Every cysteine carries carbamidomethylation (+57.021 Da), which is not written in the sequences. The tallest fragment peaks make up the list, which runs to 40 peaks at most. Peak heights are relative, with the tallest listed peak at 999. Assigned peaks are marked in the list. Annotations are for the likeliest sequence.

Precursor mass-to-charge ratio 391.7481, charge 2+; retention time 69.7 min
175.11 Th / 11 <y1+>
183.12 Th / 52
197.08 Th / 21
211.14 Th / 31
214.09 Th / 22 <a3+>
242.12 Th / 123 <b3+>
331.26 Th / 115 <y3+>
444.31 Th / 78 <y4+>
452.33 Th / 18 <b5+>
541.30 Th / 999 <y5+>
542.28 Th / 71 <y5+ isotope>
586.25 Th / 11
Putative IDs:
- AGIPLGVR [very high, 99%]
Mods: none
From protein: Large ribosomal subunit protein uL5 (rplE, Q6MJ25)
Protein's organism: Bdellovibrio bacteriovorus
Precursor neutral mass: 781.482 Da

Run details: Sample conditions: organism: Bdellovibrio bacteriovorus; material: cells; extract: sucrose gradient top fraction (soluble cytosolic proteins); method: LTQ Orbitrap Velos, CID, 120 min stepped gradient. The peptides come from proteins digested with trypsin. Ions fragmented via CID. Expect fragment mass errors of up to 0.5 m/z.